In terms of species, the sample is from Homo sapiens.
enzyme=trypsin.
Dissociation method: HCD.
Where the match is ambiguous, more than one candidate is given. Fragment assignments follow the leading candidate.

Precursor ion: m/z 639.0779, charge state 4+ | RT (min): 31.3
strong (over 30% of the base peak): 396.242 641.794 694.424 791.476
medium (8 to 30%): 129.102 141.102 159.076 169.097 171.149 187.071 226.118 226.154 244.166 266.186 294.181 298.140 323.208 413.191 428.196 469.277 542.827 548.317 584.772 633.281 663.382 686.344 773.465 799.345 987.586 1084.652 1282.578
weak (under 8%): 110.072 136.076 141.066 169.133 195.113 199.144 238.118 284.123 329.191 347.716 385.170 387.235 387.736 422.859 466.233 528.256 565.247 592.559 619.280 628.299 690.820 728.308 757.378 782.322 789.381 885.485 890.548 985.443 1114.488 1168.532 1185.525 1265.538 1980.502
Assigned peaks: 244.166 = y2; 469.277 = y4; 694.424 = y6; 347.716 = y6^2; 791.476 = y7; 396.242 = y7^2; 890.548 = y8; 1084.652 = y10; 542.827 = y10^2; 187.071 = b2; 284.123 = b3; 129.102 = y1-H2O; 226.154 = y2-H2O; 159.076 = a2; 141.102 = int(AP-CO); 169.097 = int(AP); 195.113 = int(PP); 226.118 = int(PQ); 294.181 = int(PPV); 298.140 = int(PAE); 323.208 = int(PPK); 385.170 = int(PAES); 548.317 = int(PPKPQ); 110.072 = imm H; 136.076 = imm Y
Proposed sequence: DAPAESVAYHAQNNPPVPPKPQPK picked at isotope +1
Match confidence: 90%
Modified residues: none | Cleavages seen: 8 of 23 | Taxon: Homo sapiens | Measured neutral mass: 2552.282 Da (M+1 peak) | Order not shown by the fragments: D1-A2, A4-N14, P19-K20, P21-Q22, P23-K24